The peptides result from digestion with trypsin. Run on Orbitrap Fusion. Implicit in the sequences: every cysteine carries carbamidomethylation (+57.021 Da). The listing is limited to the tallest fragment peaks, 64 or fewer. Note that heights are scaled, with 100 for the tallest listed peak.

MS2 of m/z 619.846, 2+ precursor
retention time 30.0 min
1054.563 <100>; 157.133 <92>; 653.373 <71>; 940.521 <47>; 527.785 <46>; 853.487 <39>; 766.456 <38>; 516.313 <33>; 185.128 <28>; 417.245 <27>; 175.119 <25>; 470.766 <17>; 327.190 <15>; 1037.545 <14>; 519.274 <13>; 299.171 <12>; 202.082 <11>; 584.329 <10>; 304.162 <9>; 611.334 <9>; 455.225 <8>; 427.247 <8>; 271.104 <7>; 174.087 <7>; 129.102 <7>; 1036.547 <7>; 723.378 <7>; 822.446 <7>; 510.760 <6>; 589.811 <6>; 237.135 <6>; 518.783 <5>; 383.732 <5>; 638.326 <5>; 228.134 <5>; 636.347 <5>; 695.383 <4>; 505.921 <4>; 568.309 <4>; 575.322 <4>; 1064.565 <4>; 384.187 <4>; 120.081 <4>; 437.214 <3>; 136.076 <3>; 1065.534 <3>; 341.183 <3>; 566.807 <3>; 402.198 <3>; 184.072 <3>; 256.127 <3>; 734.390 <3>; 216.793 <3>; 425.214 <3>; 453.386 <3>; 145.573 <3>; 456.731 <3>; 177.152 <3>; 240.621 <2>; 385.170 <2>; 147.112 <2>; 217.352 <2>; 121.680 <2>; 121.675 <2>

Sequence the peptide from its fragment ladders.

The precursor ion (m/z 619.846, charge 2+) has a neutral mass of 1237.677 Da.

Reading the y ions from the C-terminus, with water plus a proton (19.018) as the start:
y1 175.119: +156.101 = R
y2 304.162: +129.043 = E
y3 417.245: +113.083 = L/I
y4 516.313: +99.068 = V
y5 653.373: +137.060 = H
y6 766.456: +113.083 = L/I
y7 853.487: +87.031 = S
y8 940.521: +87.034 = S
y9 1054.563: +114.042 = N
Last y -> MH+ (whole peptide): 184.12 = possibly A + L/I

With a proton (1.007) as the starting point, the b ladder from the N-terminus reads:
b2 185.128: +184.121 = possibly A + L/I
b3 299.171: +114.043 = N
b? 723.378: +424.207 = a gap of unknown composition
b? 822.446: +99.068 = V
b? 1064.565: +242.119 = possibly E + L/I, or K + N, or N + Q
Taking water and the last b ion from MH+ leaves 156.11 = R

So far the sequence reads <gap 184.121>NSSLHVLER, with masses in place of the unread parts. Mass does not tell L from I, so L stands for either.

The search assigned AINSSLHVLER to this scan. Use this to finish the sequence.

184.121: AI, 184.121 by calculation
Whole peptide: calculated 1237.678 Da, measured 1237.677.

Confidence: very strong, 99%
Peak labels: y1+ +R 175.119 | y2+ +E 304.162 | y3+ +L 417.245 | y4+ +V 516.313 | y5+ +H 653.373 | y5++ 327.190 | y6+ +L 766.456 | y6++ 383.732 | y7+ +S 853.487 | y7++ 427.247 | y8+ +S 940.521 | y8++ 470.766 | y9+ +N 1054.563 | y9++ 527.785 | y10++ +I 584.329 | b2+ +AI 185.128 | b3+ +N 299.171 | b7+ 723.378 | b8+ +V 822.446 | b10+ +LE 1064.565 | y5-NH3+ 636.347 | y9-H2O+ 1036.547 | y9-NH3+ 1037.545 | y9-H2O++ 518.783 | y9-NH3++ 519.274 | y10-H2O++ 575.322 | b5-H2O+ 455.225 | b6-H2O+ 568.309 | a2+ 157.133 | a7+ 695.383 | parent-NH3++ 611.334 | int. NS-CO 174.087 | int. NS-H2O 184.072 | int. NS 202.082 | int. IN 228.134 | int. HV 237.135 | int. INSS 402.198 | int. SSLH 425.214